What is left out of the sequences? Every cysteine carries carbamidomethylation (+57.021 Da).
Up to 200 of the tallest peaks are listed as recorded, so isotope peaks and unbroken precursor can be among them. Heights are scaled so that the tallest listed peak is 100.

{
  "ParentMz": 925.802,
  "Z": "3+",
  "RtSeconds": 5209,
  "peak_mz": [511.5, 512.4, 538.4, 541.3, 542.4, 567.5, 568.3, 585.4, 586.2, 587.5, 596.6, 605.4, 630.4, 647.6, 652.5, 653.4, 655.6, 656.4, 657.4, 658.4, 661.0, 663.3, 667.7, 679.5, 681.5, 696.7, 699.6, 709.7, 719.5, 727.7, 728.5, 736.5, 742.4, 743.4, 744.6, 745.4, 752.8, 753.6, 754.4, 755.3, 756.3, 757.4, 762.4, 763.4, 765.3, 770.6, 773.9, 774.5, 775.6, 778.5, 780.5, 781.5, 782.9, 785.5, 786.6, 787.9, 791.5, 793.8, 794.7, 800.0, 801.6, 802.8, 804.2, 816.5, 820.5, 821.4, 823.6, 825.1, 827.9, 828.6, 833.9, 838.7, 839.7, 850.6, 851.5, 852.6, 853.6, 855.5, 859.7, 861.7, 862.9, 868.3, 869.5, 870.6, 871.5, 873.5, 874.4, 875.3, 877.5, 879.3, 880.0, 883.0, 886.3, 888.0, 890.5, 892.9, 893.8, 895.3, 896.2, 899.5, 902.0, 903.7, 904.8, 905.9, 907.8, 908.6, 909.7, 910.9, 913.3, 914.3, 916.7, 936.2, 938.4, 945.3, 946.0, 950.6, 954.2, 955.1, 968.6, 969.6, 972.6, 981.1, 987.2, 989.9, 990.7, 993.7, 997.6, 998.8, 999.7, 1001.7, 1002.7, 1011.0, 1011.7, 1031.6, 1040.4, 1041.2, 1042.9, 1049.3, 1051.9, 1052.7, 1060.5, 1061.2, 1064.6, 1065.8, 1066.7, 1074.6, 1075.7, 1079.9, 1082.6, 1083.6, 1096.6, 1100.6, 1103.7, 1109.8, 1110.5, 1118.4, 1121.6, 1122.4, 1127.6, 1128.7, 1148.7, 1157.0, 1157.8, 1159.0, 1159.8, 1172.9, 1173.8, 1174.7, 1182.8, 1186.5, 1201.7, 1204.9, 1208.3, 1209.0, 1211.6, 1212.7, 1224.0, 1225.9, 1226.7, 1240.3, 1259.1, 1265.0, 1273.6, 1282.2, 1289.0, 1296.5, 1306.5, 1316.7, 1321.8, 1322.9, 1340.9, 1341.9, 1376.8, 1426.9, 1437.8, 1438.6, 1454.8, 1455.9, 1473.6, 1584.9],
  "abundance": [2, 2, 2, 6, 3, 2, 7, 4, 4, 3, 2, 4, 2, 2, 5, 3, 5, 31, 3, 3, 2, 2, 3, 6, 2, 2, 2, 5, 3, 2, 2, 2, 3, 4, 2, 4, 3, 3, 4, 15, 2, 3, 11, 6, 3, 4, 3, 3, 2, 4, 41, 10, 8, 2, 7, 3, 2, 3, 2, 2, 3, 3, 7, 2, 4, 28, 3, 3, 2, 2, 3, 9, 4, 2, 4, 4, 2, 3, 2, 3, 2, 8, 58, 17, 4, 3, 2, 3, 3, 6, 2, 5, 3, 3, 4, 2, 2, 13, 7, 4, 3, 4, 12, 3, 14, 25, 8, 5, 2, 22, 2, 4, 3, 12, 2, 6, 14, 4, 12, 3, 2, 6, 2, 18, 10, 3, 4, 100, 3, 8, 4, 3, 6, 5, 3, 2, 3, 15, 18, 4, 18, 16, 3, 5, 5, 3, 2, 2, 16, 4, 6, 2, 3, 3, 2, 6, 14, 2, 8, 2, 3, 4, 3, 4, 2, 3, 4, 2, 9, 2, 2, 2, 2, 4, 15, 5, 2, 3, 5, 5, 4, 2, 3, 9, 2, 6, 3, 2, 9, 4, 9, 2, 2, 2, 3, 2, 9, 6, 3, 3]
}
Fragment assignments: y4 = 541.3, y5 = 656.4, y6 = 755.3, y7 = 869.5, y8 = 968.6, y9 = 1082.6, y10 = 1211.6, y11 = 1340.9, y12 = 1454.8, y17++ = 998.8, y18++ = 1049.3, y22++ = 1282.2, b7 = 780.5, b10 = 1121.6, b12 = 1321.8, b16++ = 904.8, b17++ = 954.2, b19++ = 1060.5, b21++ = 1182.8, b7-H2O = 762.4, b15-H2O++ = 838.7, y4 isotope = 542.4, y5 isotope = 657.4, y6 isotope = 756.3, b7 isotope = 781.5, y7 isotope = 870.6, y8 isotope = 969.6, y9 isotope = 1083.6, b10 isotope = 1122.4, y10 isotope = 1212.7, b12 isotope = 1322.9, y11 isotope = 1341.9, y12 isotope = 1455.9
Assignment: VINK[+8.0142]SETPPFSINEENVNVDENIR[+10.0083]
Match confidence: 99%
Modifications: a heavy SILAC label on K4 and a heavy SILAC label on R24
Molecular formula: C106[13C]12H189N27[15N]6O43
Share of listed intensity explained: 41%
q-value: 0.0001
Organism: Staphylococcus aureus
Precursor neutral mass: 2774.384 Da
Residues whose order the peaks leave open: V1-I2, N3-E6, P8-F10, S11-I12, N22-R24

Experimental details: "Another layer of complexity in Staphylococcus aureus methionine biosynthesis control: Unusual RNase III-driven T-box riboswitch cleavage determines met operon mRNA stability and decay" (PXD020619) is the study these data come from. Biological source: Staphylococcus aureus subsp. aureus str. Newman. Proteolysis: trypsin. The spectra were recorded with CID fragmentation. Low-resolution MS/MS; allow 0.5 m/z on fragment masses.